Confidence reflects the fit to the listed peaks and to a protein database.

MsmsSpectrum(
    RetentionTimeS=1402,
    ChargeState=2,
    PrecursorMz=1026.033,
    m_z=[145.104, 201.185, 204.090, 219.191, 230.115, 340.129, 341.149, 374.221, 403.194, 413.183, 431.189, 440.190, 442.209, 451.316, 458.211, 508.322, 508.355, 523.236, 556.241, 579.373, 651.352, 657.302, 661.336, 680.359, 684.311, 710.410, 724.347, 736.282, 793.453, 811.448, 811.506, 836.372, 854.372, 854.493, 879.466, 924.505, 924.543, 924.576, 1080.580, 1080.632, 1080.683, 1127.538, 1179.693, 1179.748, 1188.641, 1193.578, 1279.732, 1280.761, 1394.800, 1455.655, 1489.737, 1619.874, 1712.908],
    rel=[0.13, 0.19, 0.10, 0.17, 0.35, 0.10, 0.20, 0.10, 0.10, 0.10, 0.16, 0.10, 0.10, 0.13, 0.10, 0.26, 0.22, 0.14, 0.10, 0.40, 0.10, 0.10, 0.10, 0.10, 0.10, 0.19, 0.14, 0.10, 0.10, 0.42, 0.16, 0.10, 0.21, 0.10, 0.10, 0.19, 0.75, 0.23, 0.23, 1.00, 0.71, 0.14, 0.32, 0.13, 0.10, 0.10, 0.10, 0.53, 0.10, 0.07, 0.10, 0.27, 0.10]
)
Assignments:
451.32	y1
579.37	y3
710.41	y4
924.54	y6
1080.63	y8
1179.69	y9
1280.76	y10
1394.80	y11
230.12	b2
431.19	b4
1127.54	b11
793.45	y5-H2O
413.18	b4-H2O
854.37	b8-H2O
1455.66	b14-NH3
403.19	a4
Proposed peptide: TQSNPENTVGVLTMAGK(itraq8), confident, 99%
Modified residues: an iTRAQ 8-plex tag on K17
Elemental formula: C79[13C]7H147N24[15N]O30S
Theoretical neutral mass: 2050.0672 Da
Share of listed intensity explained: 44%
Bond coverage: 10 of 16
From protein: 26S proteasome non-ATPase regulatory subunit 4 homolog (Ahy_A01g003961, A0A445EUE2)
Position in protein: 41-57
Neutral mass: 2050.051 Da
Order not fixed by the main ion series: T1-Q2, S3-N4, P5-E6, G10-V11, L12-T13, A15-G16

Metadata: The sample was sourced from Arachis hypogaea. Experimental condition: run type: fraction series; material: shell; extract: high-pH reversed-phase peptide fraction; itraq channels: mixed treatment conditions. enzyme=trypsin. Spectrometer: TripleTOF 5600.